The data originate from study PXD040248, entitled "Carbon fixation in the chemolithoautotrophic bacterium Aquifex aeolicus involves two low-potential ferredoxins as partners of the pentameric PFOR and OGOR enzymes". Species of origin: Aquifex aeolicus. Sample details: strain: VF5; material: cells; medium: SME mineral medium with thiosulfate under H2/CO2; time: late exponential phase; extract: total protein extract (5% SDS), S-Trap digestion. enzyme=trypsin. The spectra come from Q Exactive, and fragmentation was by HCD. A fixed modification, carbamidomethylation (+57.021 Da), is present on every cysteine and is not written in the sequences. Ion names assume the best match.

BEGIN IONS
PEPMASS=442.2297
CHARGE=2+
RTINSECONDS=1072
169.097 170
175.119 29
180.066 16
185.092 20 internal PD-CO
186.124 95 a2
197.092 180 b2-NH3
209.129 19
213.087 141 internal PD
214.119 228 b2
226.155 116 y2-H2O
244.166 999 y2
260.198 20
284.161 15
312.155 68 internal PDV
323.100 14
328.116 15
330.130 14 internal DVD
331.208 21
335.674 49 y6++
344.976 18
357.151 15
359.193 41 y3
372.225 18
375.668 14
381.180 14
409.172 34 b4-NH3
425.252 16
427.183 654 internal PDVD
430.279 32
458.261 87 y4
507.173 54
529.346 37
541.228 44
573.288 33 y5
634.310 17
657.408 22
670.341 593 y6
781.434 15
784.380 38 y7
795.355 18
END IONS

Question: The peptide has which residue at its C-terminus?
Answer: K, lysine.

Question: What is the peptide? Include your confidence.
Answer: VNPDVDPK
Match probability: 99%
Not ruled out: none

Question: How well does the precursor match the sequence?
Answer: The m/z should be 442.2296 in theory, so the error is +0.2 ppm.

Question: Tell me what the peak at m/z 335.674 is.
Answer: The signal at m/z 335.674 corresponds to y6++, namely the last 6 residues (PDVDPK), charge 2+.

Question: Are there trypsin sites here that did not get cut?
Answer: None present.

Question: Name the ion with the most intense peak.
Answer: m/z 244.166 = y2; the last 2 residues (PK), charge 1+.